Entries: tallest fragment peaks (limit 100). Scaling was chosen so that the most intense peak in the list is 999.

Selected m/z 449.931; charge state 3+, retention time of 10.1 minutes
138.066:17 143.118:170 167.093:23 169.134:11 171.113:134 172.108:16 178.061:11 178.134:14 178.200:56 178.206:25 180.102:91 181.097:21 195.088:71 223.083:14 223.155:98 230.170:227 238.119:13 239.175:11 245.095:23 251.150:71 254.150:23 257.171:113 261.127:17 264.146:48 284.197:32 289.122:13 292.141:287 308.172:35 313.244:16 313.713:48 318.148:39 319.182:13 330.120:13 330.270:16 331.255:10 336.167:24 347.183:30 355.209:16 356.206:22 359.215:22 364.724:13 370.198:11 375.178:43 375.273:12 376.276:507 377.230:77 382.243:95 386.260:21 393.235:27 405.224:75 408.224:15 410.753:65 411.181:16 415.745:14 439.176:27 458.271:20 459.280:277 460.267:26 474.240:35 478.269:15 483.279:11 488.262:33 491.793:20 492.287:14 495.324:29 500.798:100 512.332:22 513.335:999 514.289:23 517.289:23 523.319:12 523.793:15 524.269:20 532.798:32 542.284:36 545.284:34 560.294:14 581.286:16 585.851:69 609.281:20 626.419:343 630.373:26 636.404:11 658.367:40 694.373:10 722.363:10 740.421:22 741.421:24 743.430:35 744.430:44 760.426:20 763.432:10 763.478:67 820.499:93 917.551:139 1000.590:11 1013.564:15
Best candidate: IGIM(+15.99)PGHIHK(+229.16) [99%]
Molecular formula: C58[13C]4H103N16[15N]O14S
Calculated mass: 1346.7696 Da
Bond coverage: 8 of 9
Stretches of unproven order: I1-G2
What each peak is: {"y2": 513.335, "y1": 376.276, "y3": 626.419, "internal-PGH": 292.141, "y6++": 459.280, "cleaved tag": 230.170, "a2": 143.118, "y6": 917.551, "b2": 171.113, "y2++": 257.171, "y7-CH4SO++": 500.798, "internal-HI-CO": 223.155, "y4++": 382.243, "y5": 820.499, "internal-PGHI": 405.224, "internal-HI": 251.150, "internal-GH": 195.088, "y4": 763.478, "y5++": 410.753, "y3++": 313.713, "b7-CH4SO": 658.367, "internal-GIM(+15.99)": 318.148, "internal-PGHIH": 542.284, "internal-GHI": 308.172, "y7++": 532.798, "b3": 284.197, "y2-H2O": 495.324, "internal-M(+15.99)PGH": 439.176, "internal-GH-CO": 167.093, "internal-M(+15.99)P": 245.095, "internal-IM(+15.99)": 261.127, "y7-CH4SO": 1000.590, "a7": 694.373, "b7": 722.363}

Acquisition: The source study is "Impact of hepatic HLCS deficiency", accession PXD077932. Sampled organism(s): Mus musculus. Conditions of this sample: run type: fraction series; material: liver; genotype: Hlcs floxed; time: 24 h fasted; tmt mix: eGFP-injected control and iCre-injected Hlcs liver knockout; fraction: 1. Protease used: trypsin. Peptides were fragmented with HCD and the spectra were recorded on Orbitrap Fusion Lumos.